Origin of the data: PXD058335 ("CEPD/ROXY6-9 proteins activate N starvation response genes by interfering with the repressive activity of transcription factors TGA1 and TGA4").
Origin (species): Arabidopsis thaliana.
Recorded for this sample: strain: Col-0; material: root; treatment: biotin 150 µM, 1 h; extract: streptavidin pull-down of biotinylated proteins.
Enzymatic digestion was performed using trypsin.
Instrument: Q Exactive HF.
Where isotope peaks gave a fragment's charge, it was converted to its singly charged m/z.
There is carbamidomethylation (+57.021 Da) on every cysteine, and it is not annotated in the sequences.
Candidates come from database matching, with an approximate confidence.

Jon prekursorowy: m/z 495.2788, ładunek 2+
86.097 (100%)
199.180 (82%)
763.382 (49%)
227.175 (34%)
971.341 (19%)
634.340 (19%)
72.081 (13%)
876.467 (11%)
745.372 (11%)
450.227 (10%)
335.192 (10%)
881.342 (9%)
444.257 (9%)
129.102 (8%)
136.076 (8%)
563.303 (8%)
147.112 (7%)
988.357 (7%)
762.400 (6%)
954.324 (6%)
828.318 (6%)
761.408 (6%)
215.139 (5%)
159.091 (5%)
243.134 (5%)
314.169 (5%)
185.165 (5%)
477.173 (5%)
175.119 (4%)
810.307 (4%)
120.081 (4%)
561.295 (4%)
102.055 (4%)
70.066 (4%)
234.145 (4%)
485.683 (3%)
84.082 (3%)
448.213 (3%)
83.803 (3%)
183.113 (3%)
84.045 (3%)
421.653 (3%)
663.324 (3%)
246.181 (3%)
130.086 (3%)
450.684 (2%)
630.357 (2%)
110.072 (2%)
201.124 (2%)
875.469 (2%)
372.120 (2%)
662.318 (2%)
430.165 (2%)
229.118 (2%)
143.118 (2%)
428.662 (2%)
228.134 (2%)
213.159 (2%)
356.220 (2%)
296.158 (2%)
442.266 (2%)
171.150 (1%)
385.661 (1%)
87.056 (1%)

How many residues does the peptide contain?
9 residues.

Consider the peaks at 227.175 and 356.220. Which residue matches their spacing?
Peak-to-peak difference 129.045; matches glutamate (E), residue mass 129.043.

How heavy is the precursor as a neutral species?
In daltons, 988.543, from (m/z − 1.00728) × 2.

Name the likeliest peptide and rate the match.
  LLEAIDTSK (very strong)

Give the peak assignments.
84.045 = E-H2O immonium, 84.082 = K-NH3 immonium, 86.097 = L/I immonium, 102.055 = E immonium, 129.102 = y1-H2O, 130.086 = y1-NH3, 147.112 = y1, 199.180 = a2, 201.124 = internal ID-CO, 215.139 = internal LE-CO, 227.175 = b2, 229.118 = internal ID, 234.145 = y2, 243.134 = internal LE, 296.158 = internal LEA-H2O, 314.169 = internal LEA, 335.192 = y3, 356.220 = b3, 563.303 = y5, 634.340 = y6, 745.372 = y7-H2O, 763.382 = y7, 876.467 = y8

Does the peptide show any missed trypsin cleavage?
It has none.